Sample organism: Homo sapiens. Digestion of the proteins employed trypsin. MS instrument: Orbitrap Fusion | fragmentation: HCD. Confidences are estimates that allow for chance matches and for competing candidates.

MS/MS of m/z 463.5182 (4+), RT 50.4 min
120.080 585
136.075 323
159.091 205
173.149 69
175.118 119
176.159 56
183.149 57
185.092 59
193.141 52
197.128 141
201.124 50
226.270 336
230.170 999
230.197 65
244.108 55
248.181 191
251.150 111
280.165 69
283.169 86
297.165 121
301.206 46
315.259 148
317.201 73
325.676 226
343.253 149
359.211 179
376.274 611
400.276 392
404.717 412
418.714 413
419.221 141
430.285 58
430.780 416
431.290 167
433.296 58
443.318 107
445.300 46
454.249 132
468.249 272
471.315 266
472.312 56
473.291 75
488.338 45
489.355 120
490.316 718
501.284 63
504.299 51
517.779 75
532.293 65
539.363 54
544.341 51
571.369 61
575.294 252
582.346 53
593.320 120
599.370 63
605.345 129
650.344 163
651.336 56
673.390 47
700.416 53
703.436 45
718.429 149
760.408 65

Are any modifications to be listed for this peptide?
Yes. Modification(s): a TMT 6/10/11-plex tag on the N-terminus and a TMT 6/10/11-plex tag on K12.

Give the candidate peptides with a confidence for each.
[+229.1629]-EPHGWVVDLVNK[+229.1629], probability 0.99

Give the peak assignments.
159.091	Imm-W
230.170	tag ion
297.165	b(3)++
325.676	b(4)++
359.211	b(1)+
376.274	y(1)+
418.714	b(5)++
468.249	b(6)++
473.291	y(2)-NH3+
490.316	y(2)+
517.779	b(7)++
575.294	b(8)++
593.320	b(3)+
650.344	b(4)+

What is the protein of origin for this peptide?
Ubiquitin carboxyl-terminal hydrolase 24 (USP24, Q9UPU5), residues 276 to 287.

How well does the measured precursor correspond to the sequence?
The error is -1.0 ppm relative to the theoretical m/z of 463.5187.

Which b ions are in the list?
b1, b3, b4, b5, b6, b7 and b8.

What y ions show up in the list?
y1 and y2.